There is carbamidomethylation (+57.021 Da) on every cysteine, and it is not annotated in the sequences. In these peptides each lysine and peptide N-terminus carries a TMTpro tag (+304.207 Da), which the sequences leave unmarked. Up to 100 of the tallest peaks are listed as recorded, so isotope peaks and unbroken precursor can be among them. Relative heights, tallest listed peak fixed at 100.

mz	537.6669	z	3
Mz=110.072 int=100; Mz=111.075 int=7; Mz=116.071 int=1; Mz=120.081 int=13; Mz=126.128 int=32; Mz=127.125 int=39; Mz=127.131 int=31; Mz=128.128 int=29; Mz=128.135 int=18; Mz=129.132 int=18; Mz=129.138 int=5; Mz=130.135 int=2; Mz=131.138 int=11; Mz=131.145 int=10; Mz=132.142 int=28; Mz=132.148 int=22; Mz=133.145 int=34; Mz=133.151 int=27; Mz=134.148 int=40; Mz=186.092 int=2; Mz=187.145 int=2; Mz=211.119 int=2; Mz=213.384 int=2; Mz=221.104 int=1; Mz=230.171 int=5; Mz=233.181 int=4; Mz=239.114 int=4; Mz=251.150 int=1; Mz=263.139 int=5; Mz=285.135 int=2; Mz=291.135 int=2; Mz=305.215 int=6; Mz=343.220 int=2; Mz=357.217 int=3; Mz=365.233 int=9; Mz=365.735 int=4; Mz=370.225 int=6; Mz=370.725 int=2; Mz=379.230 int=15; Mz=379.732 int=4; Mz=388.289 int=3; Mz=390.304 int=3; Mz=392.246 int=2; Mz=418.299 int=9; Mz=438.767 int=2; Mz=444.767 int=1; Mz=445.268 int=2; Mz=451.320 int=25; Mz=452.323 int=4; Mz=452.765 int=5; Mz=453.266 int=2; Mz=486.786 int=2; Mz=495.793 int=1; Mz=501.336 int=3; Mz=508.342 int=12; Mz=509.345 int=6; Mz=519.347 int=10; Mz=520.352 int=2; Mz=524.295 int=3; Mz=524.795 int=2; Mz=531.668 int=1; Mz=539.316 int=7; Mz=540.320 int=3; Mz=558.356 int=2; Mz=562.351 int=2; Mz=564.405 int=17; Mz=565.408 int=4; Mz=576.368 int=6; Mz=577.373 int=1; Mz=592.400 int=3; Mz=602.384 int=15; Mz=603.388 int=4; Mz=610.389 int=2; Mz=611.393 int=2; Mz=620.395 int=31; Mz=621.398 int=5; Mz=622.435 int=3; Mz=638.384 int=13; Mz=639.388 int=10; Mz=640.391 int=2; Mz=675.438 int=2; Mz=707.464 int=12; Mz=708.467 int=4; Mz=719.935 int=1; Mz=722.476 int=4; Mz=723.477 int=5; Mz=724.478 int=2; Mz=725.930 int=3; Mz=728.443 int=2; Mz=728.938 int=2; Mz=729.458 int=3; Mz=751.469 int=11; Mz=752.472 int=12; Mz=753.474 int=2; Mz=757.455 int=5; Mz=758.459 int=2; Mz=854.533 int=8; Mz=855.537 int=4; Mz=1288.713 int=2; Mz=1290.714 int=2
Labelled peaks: 451.320 [y1] | 564.405 [y2] | 707.464 [y3] | 854.533 [y4] | 418.299 [b1] | 519.347 [b2] | 620.395 [b3] | 757.455 [b4] | 379.230 [b4++] | 452.765 [b5++] | 524.295 [b6++] | 501.336 [b2-H2O] | 602.384 [b3-H2O] | 370.225 [b4-H2O++] | 390.304 [a1] | 592.400 [a3] | 729.458 [a4] | 211.119 [int(TH-CO)] | 221.104 [int(TH-H2O)] | 239.114 [int(TH)] | 263.139 [int(FE[+14.0157]-CO)] | 285.135 [int(HF)] | 291.135 [int(FE[+14.0157])] | 110.072 [imm. H] | 120.081 [imm. F] | 305.215 [intact tag] | 126.128 [tag reporter] | 127.125 [tag reporter] | 127.131 [tag reporter] | 128.128 [tag reporter] | 128.135 [tag reporter] | 129.132 [tag reporter] | 129.138 [tag reporter] | 130.135 [tag reporter] | 131.138 [tag reporter] | 131.145 [tag reporter] | 132.142 [tag reporter] | 132.148 [tag reporter] | 133.145 [tag reporter] | 133.151 [tag reporter] | 134.148 [tag reporter] | 111.075 [imm. H iso1] | 370.725 [b4-H2O++ iso1] | 379.732 [b4++ iso1] | 452.323 [y1 iso1] | 453.266 [b5++ iso1] | 520.352 [b2 iso1] | 524.795 [b6++ iso1] | 565.408 [y2 iso1] | 603.388 [b3-H2O iso1] | 621.398 [b3 iso1] | 708.467 [y3 iso1] | 758.459 [b4 iso1] | 855.537 [y4 iso1]
Assignment: ITTHFE[+14.0157]LK (90%)
Modified residues: methylation on E6; Monoisotopic mass: 1609.9689 Da; Precursor mass error: +6.2 ppm; Explained intensity: 80%; Backbone bonds with an ion: 7 of 7; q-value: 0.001; Source protein: GTP:AMP phosphotransferase AK3, mitochondrial (AK3, Q9UIJ7); Protein positions: 27-34; Species: Homo sapiens; Precursor neutral mass: 1609.979 Da

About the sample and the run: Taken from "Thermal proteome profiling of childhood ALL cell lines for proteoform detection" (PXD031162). Derived from Homo sapiens. The sample: material: cells; health: childhood B cell precursor acute lymphoblastic leukemia; extract: soluble protein after heat treatment; fraction: 57. Peptides were produced with trypsin as the protease. Spectra from Q Exactive HF, fragmentation method HCD.